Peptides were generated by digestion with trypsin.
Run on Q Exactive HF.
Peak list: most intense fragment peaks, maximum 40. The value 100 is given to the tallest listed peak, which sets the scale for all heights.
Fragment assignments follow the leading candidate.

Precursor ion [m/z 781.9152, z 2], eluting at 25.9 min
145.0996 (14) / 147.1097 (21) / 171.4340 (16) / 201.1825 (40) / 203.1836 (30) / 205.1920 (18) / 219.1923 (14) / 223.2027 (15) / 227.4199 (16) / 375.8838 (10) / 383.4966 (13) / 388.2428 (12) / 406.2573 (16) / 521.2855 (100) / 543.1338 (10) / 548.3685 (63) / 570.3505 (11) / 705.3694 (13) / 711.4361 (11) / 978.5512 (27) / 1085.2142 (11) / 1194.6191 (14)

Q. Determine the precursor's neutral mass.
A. It is 1561.816 Da, since (m/z − 1.00728) × 2 gives that value.

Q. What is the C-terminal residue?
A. Residue: lysine (K).

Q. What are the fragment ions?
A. {"b1": 406.26, "b2": 521.29, "y2": 548.37, "b4": 705.37, "y3": 711.44, "y6-CH4SO": 978.55}

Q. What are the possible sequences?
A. (itraq8)-TDPSM(ox)YPK(itraq8)
Estimated confidence: high, 99%

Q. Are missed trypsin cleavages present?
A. Missed sites: 0.

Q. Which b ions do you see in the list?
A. b1, b2 and b4.

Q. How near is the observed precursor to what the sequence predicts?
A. The m/z calculates to 781.9209, so the error is -7.2 ppm.

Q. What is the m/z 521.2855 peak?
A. Ion b2 is the peak at m/z 521.2855: the first 2 residues (TD), charge 1+.